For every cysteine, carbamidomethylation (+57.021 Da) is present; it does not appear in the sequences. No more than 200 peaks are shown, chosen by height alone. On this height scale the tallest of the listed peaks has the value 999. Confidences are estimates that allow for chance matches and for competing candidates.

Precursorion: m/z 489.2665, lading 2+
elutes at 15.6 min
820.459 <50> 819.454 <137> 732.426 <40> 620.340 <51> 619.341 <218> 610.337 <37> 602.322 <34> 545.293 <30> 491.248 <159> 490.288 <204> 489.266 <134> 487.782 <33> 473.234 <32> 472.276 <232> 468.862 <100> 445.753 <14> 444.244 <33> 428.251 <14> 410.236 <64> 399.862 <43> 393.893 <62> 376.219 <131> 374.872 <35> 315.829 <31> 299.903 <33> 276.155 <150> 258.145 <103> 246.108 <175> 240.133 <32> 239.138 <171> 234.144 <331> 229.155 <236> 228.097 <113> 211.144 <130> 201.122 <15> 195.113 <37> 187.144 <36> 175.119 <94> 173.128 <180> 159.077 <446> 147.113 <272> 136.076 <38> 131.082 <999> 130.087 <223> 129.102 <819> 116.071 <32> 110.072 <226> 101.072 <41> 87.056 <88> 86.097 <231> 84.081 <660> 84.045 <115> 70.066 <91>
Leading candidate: SASLKDTQK (confident)
PTMs: none | Molecular formula: C40H72N12O16 | Calculated monoisotopic mass: 976.5189 Da | Share of listed intensity explained: 68% | Cleavages seen: 7 of 8 | Observed mass: 976.518 Da
Peaks accounted for:
- y1, 147.113
- y3, 376.219
- y4, 491.248
- y5, 619.341
- y6, 732.426
- y7, 819.454
- y7²⁺, 410.236
- y8²⁺, 445.753
- b2, 159.077
- b3, 246.108
- b6, 602.322
- y1-H2O, 129.102
- y1-NH3, 130.087
- y2-NH3, 258.145
- y4-H2O, 473.234
- b3-H2O, 228.097
- a2, 131.082
- precursor²⁺, 489.266
- int(SL-CO), 173.128
- int(SL), 201.122
- int(SLKD), 444.244
- imm. Q-NH3, 84.045
- imm. K-NH3, 84.081
- imm. L/I, 86.097
- imm. Q, 101.072
- y5 M+1, 620.340
- y7 M+1, 820.459

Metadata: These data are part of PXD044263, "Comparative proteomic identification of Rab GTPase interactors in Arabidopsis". Organism: Arabidopsis thaliana. Sample details: strain: Col-0; material: roots; treatment: naphthyl acetic acid; dose: 5 µM; time: 3 days after treatment (17 days growth); medium: 0.3x Murashige and Skoog, 1% sucrose, liquid; extract: anti-GFP co-immunoprecipitation of crosslinked microsomes. The digesting enzyme was trypsin. Note that the instrument was Q Exactive.